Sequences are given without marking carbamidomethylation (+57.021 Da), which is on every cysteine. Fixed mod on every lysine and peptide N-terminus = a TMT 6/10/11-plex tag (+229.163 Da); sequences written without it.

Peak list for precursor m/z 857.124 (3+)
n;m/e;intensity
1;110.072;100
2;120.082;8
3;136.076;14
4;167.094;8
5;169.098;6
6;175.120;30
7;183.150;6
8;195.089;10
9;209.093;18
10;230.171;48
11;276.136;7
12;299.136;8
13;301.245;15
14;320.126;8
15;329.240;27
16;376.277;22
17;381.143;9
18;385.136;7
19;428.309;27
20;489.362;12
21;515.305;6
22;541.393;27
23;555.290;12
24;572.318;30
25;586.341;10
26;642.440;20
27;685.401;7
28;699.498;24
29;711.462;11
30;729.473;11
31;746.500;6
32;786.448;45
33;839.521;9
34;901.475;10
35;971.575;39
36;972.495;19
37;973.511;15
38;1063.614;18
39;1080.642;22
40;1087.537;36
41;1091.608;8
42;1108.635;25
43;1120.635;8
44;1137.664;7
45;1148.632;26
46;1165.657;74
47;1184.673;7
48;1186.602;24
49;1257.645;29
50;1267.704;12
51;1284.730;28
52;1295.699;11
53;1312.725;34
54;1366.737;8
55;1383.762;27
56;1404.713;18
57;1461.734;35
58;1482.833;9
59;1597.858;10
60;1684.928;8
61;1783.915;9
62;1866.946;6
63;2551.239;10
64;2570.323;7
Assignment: VVITSQNHGFAVDADTLPSNVR [near certain]
Mods: only the fixed ones | Molecular formula: C109[13C]4H182N31[15N]O36 | Theoretical neutral mass: 2568.3499 Da | Explained intensity: 79% | Backbone bonds with an ion: 17 of 21 | Species: Cupriavidus necator
Peak annotations: 110.07 = immonium H | 1165.66 = b9 | 230.17 = cleaved tag | 786.45 = y7 | 971.58 = b7 | 1087.54 = y10 | 1461.73 = y14 | 1312.73 = b10 | 572.32 = y5 | 175.12 = y1 | 1257.65 = y12 | 1284.73 = a10 | 541.39 = b3 | 329.24 = b1 | 428.31 = b2 | 1383.76 = b11 | 1148.63 = b9-NH3 | 1108.64 = b8 | 1186.60 = y11 | 1080.64 = a8 | 642.44 = b4 | 1404.71 = y13 | 301.25 = a1 | 555.29 = y5-NH3 | 1295.70 = b10-NH3 | 711.46 = b5-H2O | 729.47 = b5 | 1597.86 = b13 | 195.09 = int. HG | 901.48 = y8 | 1783.92 = b15 | 1482.83 = b12 | 839.52 = b6-H2O | 1366.74 = b11-NH3 | 120.08 = immonium F | 1091.61 = b8-NH3 | 167.09 = int. HG-CO | 299.14 = int. PSN | 276.14 = int. GFA | 1137.66 = a9 | 685.40 = y6 | 1866.95 = b16-H2O

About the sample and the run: Species of origin: Cupriavidus necator H16. Sample conditions: strain: H16; material: cells. The proteins underwent trypsin digestion. Which instrument? Q Exactive. The software merged each recognised isotope cluster into one peak at charge 1.